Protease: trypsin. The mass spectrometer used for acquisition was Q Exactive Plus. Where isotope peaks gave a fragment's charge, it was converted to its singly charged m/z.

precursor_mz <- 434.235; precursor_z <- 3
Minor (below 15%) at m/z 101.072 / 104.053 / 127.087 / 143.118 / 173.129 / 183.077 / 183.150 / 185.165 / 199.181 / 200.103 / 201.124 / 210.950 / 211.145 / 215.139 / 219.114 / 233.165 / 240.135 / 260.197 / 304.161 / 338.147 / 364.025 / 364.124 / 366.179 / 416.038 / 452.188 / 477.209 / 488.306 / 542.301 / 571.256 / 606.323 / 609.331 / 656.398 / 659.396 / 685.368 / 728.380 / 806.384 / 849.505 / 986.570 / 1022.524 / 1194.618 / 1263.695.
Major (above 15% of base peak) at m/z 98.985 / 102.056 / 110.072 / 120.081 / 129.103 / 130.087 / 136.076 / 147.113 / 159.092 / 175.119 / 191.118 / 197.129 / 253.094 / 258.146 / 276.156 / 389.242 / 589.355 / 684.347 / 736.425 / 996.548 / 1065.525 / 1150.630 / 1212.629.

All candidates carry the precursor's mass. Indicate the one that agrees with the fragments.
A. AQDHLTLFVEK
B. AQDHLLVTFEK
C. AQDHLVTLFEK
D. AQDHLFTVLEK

D, peptide AQDHLFTVLEK. Matches among the b and y ions: 7 for A, 7 for B, 7 for C and 10 for D.

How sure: very high
Explained peaks:
y1	147.11
y2	276.16
y3	389.24
y4	488.31
y5	589.36
y6	736.43
y7	849.51
y8	986.57
b2	200.10
b4	452.19
y1-H2O	129.10
y1-NH3	130.09
y2-H2O	258.15
y9-H2O^2	542.30
y10-NH3	1212.63
y10-H2O^2	606.32
b2-NH3	183.08
internal TV-CO	173.13
internal TV	201.12
internal DH	253.09
internal DHL	366.18
Imm-Q	101.07
Imm-E	102.06
Imm-H	110.07
Imm-F	120.08